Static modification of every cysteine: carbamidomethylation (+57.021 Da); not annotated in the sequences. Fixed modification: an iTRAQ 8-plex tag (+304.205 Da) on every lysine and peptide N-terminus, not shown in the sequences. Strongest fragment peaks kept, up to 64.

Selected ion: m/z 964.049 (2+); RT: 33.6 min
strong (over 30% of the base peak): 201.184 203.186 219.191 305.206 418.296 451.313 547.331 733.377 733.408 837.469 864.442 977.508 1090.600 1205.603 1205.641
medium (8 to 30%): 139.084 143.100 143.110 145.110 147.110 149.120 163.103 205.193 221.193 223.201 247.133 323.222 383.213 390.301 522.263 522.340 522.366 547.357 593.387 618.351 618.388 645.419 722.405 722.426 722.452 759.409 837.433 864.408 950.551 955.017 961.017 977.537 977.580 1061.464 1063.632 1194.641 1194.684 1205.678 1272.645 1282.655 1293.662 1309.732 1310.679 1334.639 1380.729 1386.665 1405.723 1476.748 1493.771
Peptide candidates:
1. LEADMLLDEAAK (secure)
Mods: only the fixed ones
Chemical formula: C70[13C]14H143N19[15N]2O27S
Monoisotopic mass: 1926.0593 Da
Share of listed intensity explained: 45%
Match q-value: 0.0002
Measured neutral mass: 1926.083 Da
Order taken from the database: none
Explained peaks:
451.31,y(1)
593.39,y(3)
722.43,y(4)
837.47,y(5)
950.55,y(6)
1063.63,y(7)
1194.68,y(8)
1380.73,y(10)
418.30,b(1)
547.33,b(2)
618.39,b(3)
733.41,b(4)
864.44,b(5)
977.54,b(6)
1090.60,b(7)
1205.64,b(8)
1405.72,b(10)
1476.75,b(11)
390.30,a(1)
955.02,parent-H2O²⁺

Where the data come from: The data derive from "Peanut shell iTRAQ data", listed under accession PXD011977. The sample analysed here came from Arachis hypogaea. Experimental condition: run type: fraction series; material: shell; extract: high-pH reversed-phase peptide fraction; itraq channels: mixed treatment conditions. Digestion of the proteins employed trypsin. Note that the instrument was TripleTOF 5600.